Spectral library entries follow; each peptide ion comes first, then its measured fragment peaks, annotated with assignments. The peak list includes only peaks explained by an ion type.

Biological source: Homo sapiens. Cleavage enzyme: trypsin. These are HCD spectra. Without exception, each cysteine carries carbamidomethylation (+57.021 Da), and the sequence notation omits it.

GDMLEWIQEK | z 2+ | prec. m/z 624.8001
- 129.102 (89) <y1-18>,
- 130.086 (74) <y1-17>,
- 147.112 (149) <y1>,
- 159.092 (83) <imm. W>,
- 173.056 (83) <b2>,
- 215.139 (74) <int(LE-28)>,
- 217.137 (284) <int(ML-28)>,
- 242.149 (77) <int(IQ)>,
- 243.134 (81) <int(LE)>,
- 245.132 (142) <int(ML)>,
- 258.109 (70) <int(QE)>,
- 258.145 (149) <y2-18>,
- 276.103 (92) <a3>,
- 276.156 (178) <y2>,
- 286.086 (195) <b3-18>,
- 304.096 (660) <b3>,
- 316.130 (103) <int(EW)>,
- 374.174 (69) <int(MLE)>,
- 386.204 (294) <y3-18>,
- 387.189 (370) <y3-17>,
- 389.186 (71) <a4>,
- 404.214 (448) <y3>,
- 411.204 (71) <int(LEW-18)>,
- 417.181 (79) <b4>,
- 428.229 (68) <int(WIQ)>,
- 429.215 (126) <int(LEW)>,
- 517.298 (419) <y4>,
- 546.225 (80) <b5>,
- 557.270 (87) <int(EWIQ)>,
- 560.257 (55) <int(MLEW)>,
- 703.377 (833) <y5>,
- 732.306 (61) <b6>,
- 814.410 (192) <y6-18>,
- 832.420 (1000) <y6>,
- 945.504 (437) <y7>,
- 1076.542 (73) <y8>
Posterior probability: 99%

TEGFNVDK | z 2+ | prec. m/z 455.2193
- 120.080 (154) <imm. F>,
- 129.101 (892) <y1-18>,
- 130.085 (296) <y1-17>,
- 147.112 (521) <y1>,
- 177.102 (67) <int(GF-28)>,
- 186.123 (54) <int(NV-28)>,
- 203.102 (1000) <a2>,
- 205.097 (70) <int(GF)>,
- 213.085 (52) <b2-18>,
- 214.118 (51) <int(NV)>,
- 231.097 (274) <b2>,
- 244.129 (109) <y2-18>,
- 262.139 (301) <y2>,
- 319.140 (292) <int(GFN)>,
- 329.144 (62) <int(NVD)>,
- 361.207 (171) <y3>,
- 418.207 (70) <int(GFNV)>,
- 458.223 (47) <y4-17>,
- 475.250 (163) <y4>,
- 622.320 (84) <y5>,
- 679.341 (833) <y6>,
- 790.373 (84) <y7-18>,
- 808.384 (155) <y7>
Posterior probability: 99%

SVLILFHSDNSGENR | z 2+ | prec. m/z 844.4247
- 120.080 (231) <imm. F>,
- 159.112 (160) <a2>,
- 175.118 (239) <y1>,
- 187.107 (462) <b2>,
- 199.179 (130) <int(LI-28)>,
- 225.097 (65) <int(HS)>,
- 227.175 (165) <int(LI)>,
- 272.134 (89) <y2-17>,
- 285.132 (91) <int(FH)>,
- 289.161 (251) <y2>,
- 300.191 (1000) <b3>,
- 372.167 (63) <int(FHS)>,
- 385.278 (81) <a4>,
- 395.264 (64) <b4-18>,
- 413.275 (351) <b4>,
- 508.213 (187) <y9^2>,
- 526.360 (107) <b5>,
- 581.740 (92) <y10^2>,
- 676.299 (277) <y6>,
- 694.836 (144) <y12^2>,
- 791.338 (145) <y7>,
- 878.359 (672) <y8>,
- 1015.420 (812) <y9>,
- 1162.485 (684) <y10>,
- 1275.564 (507) <y11>,
- 1388.666 (191) <y12>
Posterior probability: 99%